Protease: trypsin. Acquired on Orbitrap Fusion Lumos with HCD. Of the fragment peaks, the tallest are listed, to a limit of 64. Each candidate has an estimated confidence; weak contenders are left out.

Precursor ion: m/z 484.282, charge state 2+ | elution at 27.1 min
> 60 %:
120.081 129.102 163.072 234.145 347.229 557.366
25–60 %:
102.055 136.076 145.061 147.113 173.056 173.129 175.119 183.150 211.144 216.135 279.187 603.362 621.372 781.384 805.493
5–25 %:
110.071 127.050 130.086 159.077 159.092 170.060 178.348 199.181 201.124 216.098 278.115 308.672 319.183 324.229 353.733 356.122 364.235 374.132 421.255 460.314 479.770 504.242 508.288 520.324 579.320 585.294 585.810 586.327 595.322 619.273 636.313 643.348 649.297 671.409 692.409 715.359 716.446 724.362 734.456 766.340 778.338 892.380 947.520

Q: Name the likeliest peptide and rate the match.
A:
  LLHGVTIASG	very strong

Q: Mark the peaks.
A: 163.07 (y2 +SG), 364.24 (b3 +LLH), 421.26 (b4 +G), 520.32 (b5 +V), 621.37 (b6 +T), 734.46 (b7 +I), 805.49 (b8 +A), 145.06 (y2-H2O), 216.10 (y3-H2O), 603.36 (b6-H2O), 716.45 (b7-H2O), 199.18 (a2), 110.07 (Imm-H)

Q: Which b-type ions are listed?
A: b3, b4, b5, b6, b7 and b8.

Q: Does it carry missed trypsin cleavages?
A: Zero missed sites.

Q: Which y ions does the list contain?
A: y2.

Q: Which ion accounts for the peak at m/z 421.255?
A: Peak m/z 421.255 -> b4: the first 4 residues (LLHG), charge 1+.